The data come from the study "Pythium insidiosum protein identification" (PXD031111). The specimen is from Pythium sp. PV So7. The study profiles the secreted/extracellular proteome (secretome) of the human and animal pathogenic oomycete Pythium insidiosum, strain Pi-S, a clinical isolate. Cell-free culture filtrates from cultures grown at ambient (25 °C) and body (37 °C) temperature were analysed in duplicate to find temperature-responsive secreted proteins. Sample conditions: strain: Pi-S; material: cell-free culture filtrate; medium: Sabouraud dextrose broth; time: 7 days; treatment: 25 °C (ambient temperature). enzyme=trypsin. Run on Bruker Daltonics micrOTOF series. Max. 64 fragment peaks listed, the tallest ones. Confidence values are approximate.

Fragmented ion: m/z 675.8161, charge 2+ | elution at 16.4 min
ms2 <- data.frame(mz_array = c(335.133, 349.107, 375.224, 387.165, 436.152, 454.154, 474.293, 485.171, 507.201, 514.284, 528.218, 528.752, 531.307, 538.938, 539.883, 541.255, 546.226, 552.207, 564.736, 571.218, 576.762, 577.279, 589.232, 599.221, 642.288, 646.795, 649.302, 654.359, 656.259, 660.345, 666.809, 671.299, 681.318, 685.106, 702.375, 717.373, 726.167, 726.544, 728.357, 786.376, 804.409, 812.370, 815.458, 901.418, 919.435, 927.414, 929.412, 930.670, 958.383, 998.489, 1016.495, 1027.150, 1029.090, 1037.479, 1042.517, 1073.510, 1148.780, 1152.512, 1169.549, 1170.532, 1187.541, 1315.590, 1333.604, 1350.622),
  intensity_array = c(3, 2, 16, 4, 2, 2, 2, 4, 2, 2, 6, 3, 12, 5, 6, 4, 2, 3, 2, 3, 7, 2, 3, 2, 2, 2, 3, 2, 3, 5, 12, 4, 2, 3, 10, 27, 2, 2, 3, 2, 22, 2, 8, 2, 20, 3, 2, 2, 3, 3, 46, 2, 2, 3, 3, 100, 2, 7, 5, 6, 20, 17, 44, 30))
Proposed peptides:
#1 YNGPDSGEGVLDK [confident, 99%]
Modified residues: none | Precursor mass error: +5.7 ppm | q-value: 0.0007 | From protein: Transglutaminase elicitor (P43SY_010364, A0AAD5L8X1) | Order not shown by the fragments: L11-K13
Peak assignments: b3 335.13; y3 375.22; y4 474.29; y5-NH3 514.28; y11-NH3++ 528.75; y5 531.31; y6 660.35; p-H2O++ 666.81; y7 717.37; y8 804.41; y9-H2O 901.42; y9 919.44; b10-H2O 958.38; y10-H2O 998.49; y10 1016.50; y11 1073.51; y12-H2O 1169.55; y12-NH3 1170.53; y12 1187.54; p 1350.62